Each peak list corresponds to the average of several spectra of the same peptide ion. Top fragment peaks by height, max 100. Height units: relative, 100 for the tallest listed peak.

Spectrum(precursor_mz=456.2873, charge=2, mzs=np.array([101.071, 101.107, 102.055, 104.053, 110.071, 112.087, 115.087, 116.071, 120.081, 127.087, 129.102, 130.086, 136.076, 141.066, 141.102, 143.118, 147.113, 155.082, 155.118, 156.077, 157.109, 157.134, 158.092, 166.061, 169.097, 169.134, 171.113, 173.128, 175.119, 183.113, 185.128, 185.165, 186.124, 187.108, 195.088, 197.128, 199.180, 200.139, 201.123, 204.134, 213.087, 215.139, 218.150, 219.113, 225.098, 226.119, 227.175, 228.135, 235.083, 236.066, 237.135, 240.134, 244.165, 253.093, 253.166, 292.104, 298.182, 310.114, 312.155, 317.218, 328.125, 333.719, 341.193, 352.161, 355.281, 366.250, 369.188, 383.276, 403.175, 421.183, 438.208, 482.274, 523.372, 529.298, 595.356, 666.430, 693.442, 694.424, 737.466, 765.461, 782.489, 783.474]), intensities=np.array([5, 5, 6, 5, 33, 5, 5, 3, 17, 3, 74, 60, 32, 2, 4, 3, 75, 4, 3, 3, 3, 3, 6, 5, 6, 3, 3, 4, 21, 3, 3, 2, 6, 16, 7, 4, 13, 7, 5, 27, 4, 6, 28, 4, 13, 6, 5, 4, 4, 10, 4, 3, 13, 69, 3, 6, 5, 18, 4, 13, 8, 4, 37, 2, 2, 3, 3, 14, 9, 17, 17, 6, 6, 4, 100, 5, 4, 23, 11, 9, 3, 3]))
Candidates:
#1 LLRPDVAK [0.98]
Monoisotopic mass: 910.5600 Da; Bond coverage: 5 of 7; Protein's organism: Escherichia coli
Explained peaks:
595.356: b5
147.113: y1
129.102: y1-H2O
130.086: y1-NH3
218.150: y2
694.424: b6
383.276: b3
199.180: a2
317.218: y3
737.466: a7
765.461: b7
200.139: y2-H2O
482.274: internal LRPD
112.087: imm R-NH3
666.430: a6
201.123: y2-NH3
298.182: b5(2+)
227.175: b2
101.107: imm K
529.298: y5
312.155: internal PDV
366.250: b3-NH3
369.188: internal RPD
355.281: a3

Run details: The sample analysed here came from Escherichia coli. The technique used to fragment the peptides was HCD.